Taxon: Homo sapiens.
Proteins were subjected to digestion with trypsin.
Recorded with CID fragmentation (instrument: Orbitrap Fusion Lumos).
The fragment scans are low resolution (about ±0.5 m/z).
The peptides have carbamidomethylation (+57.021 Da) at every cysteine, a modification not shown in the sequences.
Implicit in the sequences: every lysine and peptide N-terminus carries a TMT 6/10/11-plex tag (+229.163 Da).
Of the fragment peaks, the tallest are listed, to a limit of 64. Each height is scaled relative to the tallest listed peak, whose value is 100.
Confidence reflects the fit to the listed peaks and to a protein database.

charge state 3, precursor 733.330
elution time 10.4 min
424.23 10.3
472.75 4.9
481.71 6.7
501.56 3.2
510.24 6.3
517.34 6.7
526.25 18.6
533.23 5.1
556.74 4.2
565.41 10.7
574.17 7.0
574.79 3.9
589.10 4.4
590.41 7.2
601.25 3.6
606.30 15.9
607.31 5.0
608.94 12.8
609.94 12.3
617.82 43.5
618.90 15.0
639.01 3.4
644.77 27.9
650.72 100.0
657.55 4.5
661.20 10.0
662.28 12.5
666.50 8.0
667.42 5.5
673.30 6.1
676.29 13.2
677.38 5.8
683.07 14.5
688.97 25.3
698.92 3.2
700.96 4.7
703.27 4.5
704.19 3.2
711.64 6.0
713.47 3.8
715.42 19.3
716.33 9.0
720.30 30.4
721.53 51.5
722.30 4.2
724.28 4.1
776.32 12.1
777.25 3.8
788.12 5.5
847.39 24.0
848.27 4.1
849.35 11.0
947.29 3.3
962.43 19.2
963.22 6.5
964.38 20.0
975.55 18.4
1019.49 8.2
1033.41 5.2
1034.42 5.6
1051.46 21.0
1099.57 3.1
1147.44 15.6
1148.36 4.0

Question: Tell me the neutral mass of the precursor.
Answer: M = (m/z − 1.00728) × 3 = 2196.968 Da.

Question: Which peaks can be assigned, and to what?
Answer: 606.30 is y(3); 720.30 is y(4); 849.35 is y(5); 964.38 is y(6); 1051.46 is y(7); 526.25 is y(7)++; 590.41 is y(8)++; 676.29 is y(10)++; 533.23 is b(3); 662.28 is b(4); 776.32 is b(5); 847.39 is b(6); 424.23 is b(6)++; 962.43 is b(7); 1019.49 is b(8); 510.24 is b(8)++; 1147.44 is b(9); 617.82 is b(10)++; 975.55 is b(14)++; 1034.42 is y(7)-NH3; 565.41 is b(9)-H2O++; 608.94 is b(10)-H2O++; 607.31 is y(3) M+1; 777.25 is b(5) M+1; 848.27 is b(6) M+1; 1148.36 is b(9) M+1

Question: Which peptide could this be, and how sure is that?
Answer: DTSENADGQSDENKDD (0.99)

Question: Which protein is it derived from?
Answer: Matrin-3 (MATR3, P43243), residues 757 to 772.

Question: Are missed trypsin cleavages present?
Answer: missed=1; after K14.

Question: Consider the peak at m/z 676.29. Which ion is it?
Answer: At m/z 676.29 the ion is y(10)++, which denotes the last 10 residues (DGQSDENKDD), charge 2+.